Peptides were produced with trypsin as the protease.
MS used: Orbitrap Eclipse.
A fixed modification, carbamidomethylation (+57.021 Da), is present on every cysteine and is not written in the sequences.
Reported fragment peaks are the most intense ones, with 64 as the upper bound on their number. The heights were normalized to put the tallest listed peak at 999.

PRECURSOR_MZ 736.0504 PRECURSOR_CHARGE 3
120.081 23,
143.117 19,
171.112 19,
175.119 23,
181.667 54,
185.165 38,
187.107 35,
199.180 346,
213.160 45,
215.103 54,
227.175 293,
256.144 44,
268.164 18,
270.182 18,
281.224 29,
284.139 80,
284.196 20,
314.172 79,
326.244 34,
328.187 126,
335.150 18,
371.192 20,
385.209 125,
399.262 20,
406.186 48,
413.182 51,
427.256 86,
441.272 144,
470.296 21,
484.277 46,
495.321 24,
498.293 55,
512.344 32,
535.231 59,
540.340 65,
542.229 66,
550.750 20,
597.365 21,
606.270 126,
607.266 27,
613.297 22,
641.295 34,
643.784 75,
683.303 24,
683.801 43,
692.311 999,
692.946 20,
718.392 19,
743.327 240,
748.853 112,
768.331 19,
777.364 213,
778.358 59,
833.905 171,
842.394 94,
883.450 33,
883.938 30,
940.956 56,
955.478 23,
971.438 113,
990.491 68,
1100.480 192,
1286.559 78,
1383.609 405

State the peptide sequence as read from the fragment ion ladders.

Neutral precursor mass: 2205.129 Da, from m/z 736.0504 at charge 3+.

Reading the y ions from the C-terminus, with water plus a proton (19.018) as the start:
y1 175.119: +156.101 = R
y2 335.150: +160.031 = C(+57.02)
y3 406.186: +71.036 = A
y4 535.231: +129.045 = E
y5 606.270: +71.039 = A
y6 743.327: +137.057 = H
y7 842.394: +99.067 = V
y8 971.438: +129.044 = E
y9 1100.480: +129.042 = E
y10 1286.559: +186.079 = W
y11 1383.609: +97.050 = P
The whole peptide (MH+) lies 822.53 above the last y ion, matching a stretch that the mass alone does not identify

Reading the b ions from the N-terminus, with a proton (1.007) as the start:
b2 227.175: +226.168 = maybe L/I + L/I
b3 326.244: +99.069 = V
b4 441.272: +115.028 = D
b5 540.340: +99.068 = V

From b 540.340, y 1383.609 and the neutral mass: 283.19 = a stretch that the mass alone does not identify

Putting the steps together: {226.168}VDV{283.19}PWEEVHAEACR. This is not a full sequence.

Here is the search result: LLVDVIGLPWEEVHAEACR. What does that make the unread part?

LL weighs 226.168, for the gap of 226.168.
IGL weighs 283.190, for the gap of 283.19.
The whole peptide comes to 2205.125 Da, against 2205.129 measured.

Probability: 99%
Peak labels: 143.117 (IG-CO internal); 171.112 (IG internal); 175.119 (y1); 185.165 (LV-CO internal); 187.107 (VD-CO internal); 199.180 (a2); 213.160 (LV internal); 215.103 (VD internal); 227.175 (b2); 256.144 (PW-CO internal); 268.164 (GLP internal); 270.182 (VIG internal); 284.139 (PW internal); 284.196 (IGL internal); 314.172 (VDV internal); 326.244 (b3); 328.187 (LVD internal); 335.150 (y2); 385.209 (DVIG internal); 406.186 (y3); 413.182 (PWE internal); 427.256 (LVDV internal); 441.272 (b4); 512.344 (a5); 535.231 (y4); 540.340 (b5); 542.229 (y9-NH3(2+)); 550.750 (y9(2+)); 606.270 (y5); 641.295 (PWEEV internal); 643.784 (y10(2+)); 683.303 (y11-H2O(2+)); 683.801 (y11-NH3(2+)); 692.311 (y11(2+)); 743.327 (y6); 748.853 (y12(2+)); 777.364 (y13(2+)); 778.358 (PWEEVH internal); 833.905 (y14(2+)); 842.394 (y7); 940.956 (y16(2+)); 971.438 (y8); 990.491 (y17(2+)); 1100.480 (y9); 1286.559 (y10); 1383.609 (y11)